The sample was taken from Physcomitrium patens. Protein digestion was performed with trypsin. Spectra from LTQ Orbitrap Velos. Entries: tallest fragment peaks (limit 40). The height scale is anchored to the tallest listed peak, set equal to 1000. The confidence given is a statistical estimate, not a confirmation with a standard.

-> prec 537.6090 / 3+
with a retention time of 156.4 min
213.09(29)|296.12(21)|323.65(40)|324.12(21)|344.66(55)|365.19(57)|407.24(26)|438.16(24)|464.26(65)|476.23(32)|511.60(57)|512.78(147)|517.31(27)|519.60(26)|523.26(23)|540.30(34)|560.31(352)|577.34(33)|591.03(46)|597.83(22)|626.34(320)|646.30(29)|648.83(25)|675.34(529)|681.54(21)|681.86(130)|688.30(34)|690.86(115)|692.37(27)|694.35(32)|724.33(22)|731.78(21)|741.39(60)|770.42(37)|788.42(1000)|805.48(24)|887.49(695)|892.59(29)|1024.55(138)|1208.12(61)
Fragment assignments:
y5: 560.31
y6 +D: 675.34
y7 +L: 788.42
y8 +V: 887.49
y9 +H: 1024.55
y9 2+: 512.78
y11 2+ +GL: 597.83
y12 2+ +G: 626.34
y13 2+ +E: 690.86
y14 2+ +T: 741.39
y7-H2O: 770.42
y13-H2O 2+: 681.86
b2-H2O: 213.09
internal-GGLH: 365.19
internal-GLHV: 407.24
Best hit: [Acetyl]-STEGGLHVLDGSQIR (0.99)
PTMs: acetylation on the N-terminus
Elemental formula: C67H111N21O25
Calculated mass: 1609.8060 Da
Precursor mass error: -0.5 ppm
Explained intensity: 81%
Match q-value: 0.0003
Source protein: EF-hand domain-containing protein (LOC112273614, A9U4U2)